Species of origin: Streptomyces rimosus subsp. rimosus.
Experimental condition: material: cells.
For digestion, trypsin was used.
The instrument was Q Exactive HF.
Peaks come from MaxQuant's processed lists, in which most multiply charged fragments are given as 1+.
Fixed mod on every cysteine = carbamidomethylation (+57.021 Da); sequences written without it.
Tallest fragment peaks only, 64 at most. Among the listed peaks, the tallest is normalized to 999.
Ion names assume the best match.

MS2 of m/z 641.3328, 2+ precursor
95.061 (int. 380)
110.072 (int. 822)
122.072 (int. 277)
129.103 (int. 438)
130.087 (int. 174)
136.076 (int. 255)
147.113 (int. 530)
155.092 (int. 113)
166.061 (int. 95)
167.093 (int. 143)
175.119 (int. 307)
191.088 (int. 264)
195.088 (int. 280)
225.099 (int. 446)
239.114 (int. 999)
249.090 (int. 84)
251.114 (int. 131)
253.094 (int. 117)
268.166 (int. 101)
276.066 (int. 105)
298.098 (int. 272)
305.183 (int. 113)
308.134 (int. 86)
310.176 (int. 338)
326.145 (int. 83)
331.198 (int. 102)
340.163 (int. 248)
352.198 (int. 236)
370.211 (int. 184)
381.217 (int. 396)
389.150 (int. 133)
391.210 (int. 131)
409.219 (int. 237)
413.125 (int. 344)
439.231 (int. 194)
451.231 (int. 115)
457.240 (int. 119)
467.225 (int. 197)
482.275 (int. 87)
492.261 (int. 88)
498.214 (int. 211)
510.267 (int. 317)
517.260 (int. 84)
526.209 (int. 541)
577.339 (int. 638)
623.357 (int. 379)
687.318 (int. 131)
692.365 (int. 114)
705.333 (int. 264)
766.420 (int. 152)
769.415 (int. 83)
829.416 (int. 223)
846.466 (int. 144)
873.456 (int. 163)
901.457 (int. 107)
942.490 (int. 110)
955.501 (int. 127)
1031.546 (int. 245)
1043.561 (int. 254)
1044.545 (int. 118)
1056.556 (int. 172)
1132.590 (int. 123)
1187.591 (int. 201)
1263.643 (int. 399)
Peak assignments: y1 +K 147.113 | y2 +Y 310.176 | y3 +A 381.217 | y5 +PV 577.339 | y6 +D 692.365 | y7 +H 829.416 | y8 +L 942.490 | y9 +T 1043.561 | b2 +TH 239.114 | b3 +T 340.163 | b6 +LHD 705.333 | b8 +PV 901.457 | b8(2+) 451.231 | y1-H2O 129.103 | y1-NH3 130.087 | b6-H2O 687.318 | a8 873.456 | internal PVA 268.166 | internal HTL 352.198 | internal TLHD 467.225 | imm. H 110.072 | imm. Y 136.076
ID: THTLHDPVAYK (prob. 99%)
Chemical formula: C58H88N16O17 | Monoisotopic mass: 1280.6513 Da | Precursor error: -0.2 ppm | Intensity explained: 45% | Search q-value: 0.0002 | Source protein: Dibenzothiophene desulfurization enzyme C (soxC2, A0ABY3YX01) | Protein positions: 375-385 | Species: Streptomyces rimosus